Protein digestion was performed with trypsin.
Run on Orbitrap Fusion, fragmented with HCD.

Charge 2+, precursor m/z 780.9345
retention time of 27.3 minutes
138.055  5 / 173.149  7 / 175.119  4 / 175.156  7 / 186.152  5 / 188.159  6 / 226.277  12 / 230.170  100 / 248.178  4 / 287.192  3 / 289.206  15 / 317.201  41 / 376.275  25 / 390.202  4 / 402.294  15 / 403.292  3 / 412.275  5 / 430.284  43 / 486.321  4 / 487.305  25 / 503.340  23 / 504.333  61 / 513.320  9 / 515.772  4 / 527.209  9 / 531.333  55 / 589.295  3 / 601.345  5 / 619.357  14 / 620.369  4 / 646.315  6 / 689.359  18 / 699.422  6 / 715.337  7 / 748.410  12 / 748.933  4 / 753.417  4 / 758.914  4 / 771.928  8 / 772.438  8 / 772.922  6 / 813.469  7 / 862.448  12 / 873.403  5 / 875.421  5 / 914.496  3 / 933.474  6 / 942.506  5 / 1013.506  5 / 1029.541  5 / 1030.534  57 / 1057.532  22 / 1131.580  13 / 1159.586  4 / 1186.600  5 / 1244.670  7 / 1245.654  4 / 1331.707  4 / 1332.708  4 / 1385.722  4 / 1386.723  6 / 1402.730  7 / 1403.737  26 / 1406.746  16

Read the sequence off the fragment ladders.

The precursor appears at m/z 780.9345 with charge 2+; its neutral mass is 1559.854 Da.

y-ion ladder, read starting at the C-terminus, from H2O plus a proton (19.018):
y1 376.275: +357.257 = K(+229.16)
y2 504.333: +128.058 = Q
y3 619.357: +115.024 = D
y4 748.410: +129.053 = E
y5 862.448: +114.038 = N
y6 933.474: +71.026 = A
y7 1030.534: +97.060 = P
y8 1131.580: +101.046 = T
y9 1244.670: +113.090 = L/I
Step from the last y ion to MH+: 316.19 = S with the terminal +229.16

b series, reading in from the N-terminus, initial value a proton (1.007):
b1 317.201: +316.194 = S with the terminal +229.16
b2 430.284: +113.083 = L/I
b3 531.333: +101.049 = T
b5 699.422: +168.089 = a gap consistent with A + P
b6 813.469: +114.047 = N
b7 942.506: +129.037 = E
b8 1057.532: +115.026 = D
Between the last b ion and the whole peptide (MH+ - H2O): 485.32 = a gap consistent with K(+229.16) + Q

So the match is (tmt)-SLTPANEDQK(tmt), and its mass works out to 1559.856 Da. Telling L from I takes more than these masses.

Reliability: secure, 99%
Peaks accounted for: y(1)+ (376.275) | y(2)+ (504.333) | y(3)+ (619.357) | y(4)+ (748.410) | y(5)+ (862.448) | y(6)+ (933.474) | y(7)+ (1030.534) | y(7)++ (515.772) | y(8)+ (1131.580) | y(9)+ (1244.670) | b(1)+ (317.201) | b(2)+ (430.284) | b(3)+ (531.333) | b(5)+ (699.422) | b(6)+ (813.469) | b(7)+ (942.506) | b(8)+ (1057.532) | y(2)-H2O+ (486.321) | y(2)-NH3+ (487.305) | y(3)-H2O+ (601.345) | y(7)-NH3+ (1013.506) | b(2)-H2O+ (412.275) | b(3)-H2O+ (513.320) | a(1)+ (289.206) | a(2)+ (402.294) | a(3)+ (503.340) | a(8)+ (1029.541) | precursor-H2O++ (771.928) | internal PANED (527.209) | whole tag (230.170)